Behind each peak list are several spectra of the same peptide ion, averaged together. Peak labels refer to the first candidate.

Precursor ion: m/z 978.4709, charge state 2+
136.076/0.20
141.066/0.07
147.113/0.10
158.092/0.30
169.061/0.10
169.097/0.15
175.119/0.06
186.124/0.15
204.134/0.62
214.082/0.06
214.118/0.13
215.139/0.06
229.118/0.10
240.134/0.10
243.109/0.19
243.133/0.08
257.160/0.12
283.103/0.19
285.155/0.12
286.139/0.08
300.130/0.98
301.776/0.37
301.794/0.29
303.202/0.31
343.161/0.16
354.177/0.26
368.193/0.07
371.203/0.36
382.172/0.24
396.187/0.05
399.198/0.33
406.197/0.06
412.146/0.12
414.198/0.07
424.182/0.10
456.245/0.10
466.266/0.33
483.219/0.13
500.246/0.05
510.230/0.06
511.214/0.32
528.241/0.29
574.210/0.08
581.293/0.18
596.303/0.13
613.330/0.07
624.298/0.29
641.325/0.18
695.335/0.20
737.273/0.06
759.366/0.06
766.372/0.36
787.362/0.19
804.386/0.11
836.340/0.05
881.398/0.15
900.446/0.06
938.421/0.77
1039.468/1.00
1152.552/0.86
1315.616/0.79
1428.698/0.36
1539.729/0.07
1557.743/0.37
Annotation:
- y1 +K, 147.113
- y2 +G, 204.134
- y3 +V, 303.202
- y4 +Y, 466.266
- y5 +D, 581.293
- y6 +N, 695.335
- y7 +A, 766.372
- y8 +D, 881.398
- y9 +G, 938.421
- y10 +T, 1039.468
- y11 +L, 1152.552
- y12 +Y, 1315.616
- y13 +L, 1428.698
- y14 +E, 1557.743
- b3 +NAG, 243.109
- b4 +G, 300.130
- b5 +V, 399.198
- b6 +E, 528.241
- b7 +L, 641.325
- b8 +Y, 804.386
- y2-H2O, 186.124
- y14-H2O, 1539.729
- b2-NH3, 169.061
- b4-NH3, 283.103
- b5-NH3, 382.172
- b6-H2O, 510.230
- b6-NH3, 511.214
- b7-NH3, 624.298
- b8-NH3, 787.362
- b9-NH3, 900.446
- a2, 158.092
- a5, 371.203
- a6, 500.246
- a7, 613.330
- internal GGV, 214.118
- internal LT, 215.139
- internal VE, 229.118
- internal EL, 243.133
- internal AGGV, 285.155
- internal GVE, 286.139
- internal GGVE, 343.161
- internal ELY, 406.197
- imm Y, 136.076
Candidate sequences:
1. NAGGVELYLTGDANDYVGK [0.99]
PTMs: none | Elemental formula: C85H130N22O31 | Calculated monoisotopic mass: 1954.9272 Da | Share of listed intensity explained: 83% | Bonds covered: 16 of 18

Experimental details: Material from Escherichia coli was analysed. Fragmented by HCD.